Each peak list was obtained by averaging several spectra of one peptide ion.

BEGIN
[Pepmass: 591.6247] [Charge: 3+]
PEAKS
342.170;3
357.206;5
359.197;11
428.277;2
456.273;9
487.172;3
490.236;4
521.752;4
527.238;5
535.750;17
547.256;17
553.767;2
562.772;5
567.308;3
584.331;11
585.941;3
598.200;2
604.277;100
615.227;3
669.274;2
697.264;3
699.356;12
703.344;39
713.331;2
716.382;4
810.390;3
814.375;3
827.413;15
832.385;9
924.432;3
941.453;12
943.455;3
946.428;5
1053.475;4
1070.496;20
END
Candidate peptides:
  KVEVQDQNEVGGMPSR, 0.99
Mods: none
Chemical formula: C72H121N23O27S
Calculated monoisotopic mass: 1771.8523 Da
Residues the ladder does not order: K1-E3, P14-R16
Fragment assignments:
m/z 342.170: y3-NH3
m/z 357.206: b3
m/z 359.197: y3
m/z 428.277: a4
m/z 456.273: b4
m/z 487.172: DQNE internal
m/z 490.236: y4
m/z 527.238: b9-NH3²⁺
m/z 535.750: b9²⁺
m/z 547.256: y5
m/z 567.308: b5-NH3
m/z 584.331: b5
m/z 585.941: p-NH3³⁺
m/z 604.277: y6
m/z 699.356: b6
m/z 703.344: y7
m/z 810.390: b7-NH3
m/z 814.375: y8-H2O
m/z 827.413: b7
m/z 832.385: y8
m/z 924.432: b8-NH3
m/z 941.453: b8
m/z 946.428: y9
m/z 1053.475: b9-NH3
m/z 1070.496: b9

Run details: In terms of species, the sample is from Zea mays. How were the ions fragmented? By CID.